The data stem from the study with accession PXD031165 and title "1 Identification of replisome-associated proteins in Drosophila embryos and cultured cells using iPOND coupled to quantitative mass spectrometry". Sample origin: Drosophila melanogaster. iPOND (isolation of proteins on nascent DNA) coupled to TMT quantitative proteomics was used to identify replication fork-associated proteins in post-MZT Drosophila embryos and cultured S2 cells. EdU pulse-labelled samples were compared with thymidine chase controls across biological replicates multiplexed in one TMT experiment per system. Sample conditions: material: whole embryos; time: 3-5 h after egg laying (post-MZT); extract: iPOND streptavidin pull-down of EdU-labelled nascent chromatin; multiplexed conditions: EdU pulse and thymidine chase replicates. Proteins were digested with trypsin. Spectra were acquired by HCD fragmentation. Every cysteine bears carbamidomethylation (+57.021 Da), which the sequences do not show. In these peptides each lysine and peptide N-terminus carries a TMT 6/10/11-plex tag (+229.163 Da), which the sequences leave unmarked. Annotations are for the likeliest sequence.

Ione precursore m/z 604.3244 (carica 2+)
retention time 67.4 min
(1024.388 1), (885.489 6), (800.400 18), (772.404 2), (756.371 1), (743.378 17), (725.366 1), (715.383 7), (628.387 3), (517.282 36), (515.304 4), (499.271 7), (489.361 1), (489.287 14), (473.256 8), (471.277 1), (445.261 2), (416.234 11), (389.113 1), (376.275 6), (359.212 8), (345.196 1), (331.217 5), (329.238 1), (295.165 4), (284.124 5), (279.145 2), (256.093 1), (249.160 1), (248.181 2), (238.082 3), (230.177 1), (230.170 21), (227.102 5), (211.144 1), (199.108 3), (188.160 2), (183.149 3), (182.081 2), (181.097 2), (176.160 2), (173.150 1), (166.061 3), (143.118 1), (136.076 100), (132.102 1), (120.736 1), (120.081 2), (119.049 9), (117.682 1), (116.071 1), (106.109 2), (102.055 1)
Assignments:
132.10 → y(1)
295.17 → y(2)
359.21 → b(1)
416.23 → b(2)
517.28 → b(3)
743.38 → b(5)
800.40 → b(6)
499.27 → b(3)-H2O
725.37 → b(5)-H2O
331.22 → a(1)
489.29 → a(3)
715.38 → a(5)
772.40 → a(6)
181.10 → internal-TP-H2O
199.11 → internal-TP
227.10 → internal-PE
284.12 → internal-PEG
102.06 → Imm-E
136.08 → Imm-Y
230.17 → tag ion
Leading candidate: EGTPEGLYL - confident
Modifications: only the fixed ones; Theoretical neutral mass: 1206.6335 Da; Mass error: +0.6 ppm; Intensity explained: 77%; Bonds covered: 7 of 8; Observed mass: 1206.634 Da